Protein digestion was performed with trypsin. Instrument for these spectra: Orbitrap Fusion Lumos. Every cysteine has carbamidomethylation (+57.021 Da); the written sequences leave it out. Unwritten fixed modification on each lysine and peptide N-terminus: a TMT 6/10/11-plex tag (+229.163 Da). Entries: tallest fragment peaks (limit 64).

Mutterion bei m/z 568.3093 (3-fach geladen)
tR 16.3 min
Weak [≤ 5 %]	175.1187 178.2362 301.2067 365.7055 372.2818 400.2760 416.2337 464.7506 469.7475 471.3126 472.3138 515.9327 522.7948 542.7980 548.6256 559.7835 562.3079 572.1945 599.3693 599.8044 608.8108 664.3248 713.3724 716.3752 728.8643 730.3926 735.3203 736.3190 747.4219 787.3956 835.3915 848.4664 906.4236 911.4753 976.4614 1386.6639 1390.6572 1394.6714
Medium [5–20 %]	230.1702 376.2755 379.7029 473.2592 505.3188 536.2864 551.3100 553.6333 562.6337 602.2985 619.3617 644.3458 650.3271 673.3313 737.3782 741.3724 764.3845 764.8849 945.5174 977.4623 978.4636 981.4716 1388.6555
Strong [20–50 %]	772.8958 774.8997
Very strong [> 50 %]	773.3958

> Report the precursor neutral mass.
First m/z − 1.00728, then × 3: 1701.906 Da.

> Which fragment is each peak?
230.17 (tag ion), 376.28 (y1+), 379.70 (b5++), 416.23 (b2+), 464.75 (y6-NH3++), 469.75 (b7-H2O++), 473.26 (b3+), 505.32 (y2+), 542.80 (y7-NH3++), 551.31 (y7++), 562.31 (p-H2O+++), 562.63 (p-NH3+++), 599.80 (b9++), 602.30 (b4+), 619.36 (y3+), 644.35 (y9++), 664.32 (b10++), 730.39 (y4-NH3+), 741.37 (b5-NH3+), 747.42 (y4+), 848.47 (y5+), 945.52 (y6+)

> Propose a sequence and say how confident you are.
- GEGERPTQNEK: very strong

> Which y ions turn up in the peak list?
y1, y2, y3, y4, y5, y6, y7 and y9.

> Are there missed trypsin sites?
No missed sites.

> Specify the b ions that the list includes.
b2, b3, b4, b5, b9 and b10.

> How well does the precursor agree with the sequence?
The expected m/z is 568.3090, making the error +0.5 ppm.